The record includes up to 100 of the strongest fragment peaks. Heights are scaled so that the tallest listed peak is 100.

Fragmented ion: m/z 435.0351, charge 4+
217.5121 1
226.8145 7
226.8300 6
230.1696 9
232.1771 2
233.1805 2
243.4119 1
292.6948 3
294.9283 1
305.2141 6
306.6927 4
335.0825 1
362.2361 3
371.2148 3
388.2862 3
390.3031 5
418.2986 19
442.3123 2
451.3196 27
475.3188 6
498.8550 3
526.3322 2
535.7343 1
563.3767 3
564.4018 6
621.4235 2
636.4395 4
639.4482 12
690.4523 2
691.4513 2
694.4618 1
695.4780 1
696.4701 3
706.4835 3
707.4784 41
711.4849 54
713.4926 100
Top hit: (+304.21)-GLHEIK(+304.21)K(+304.21)
Reliability: good, 90%
Molecular formula: C61[13C]21H140N14[15N]6O19
Calculated mass: 1736.1130 Da
Error: -1.0 ppm
Bond coverage: 6 of 6
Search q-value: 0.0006
Protein match: Beta sliding clamp (dnaN, Q6MRS0)
Residues: 201-207
Organism: Bdellovibrio bacteriovorus
Measured neutral mass: 1736.111 Da
Order not shown by the fragments: none
Assignments:
- 305.21: whole tag
- 306.69: b3++
- 362.24: b1
- 371.21: b4++
- 442.31: y2++
- 451.32: y1
- 475.32: b2
- 498.86: y3++
- 563.38: y4++

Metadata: The sample comes from Bdellovibrio bacteriovorus HD100. The peptides result from digestion with trypsin. Measured on Orbitrap Fusion Lumos.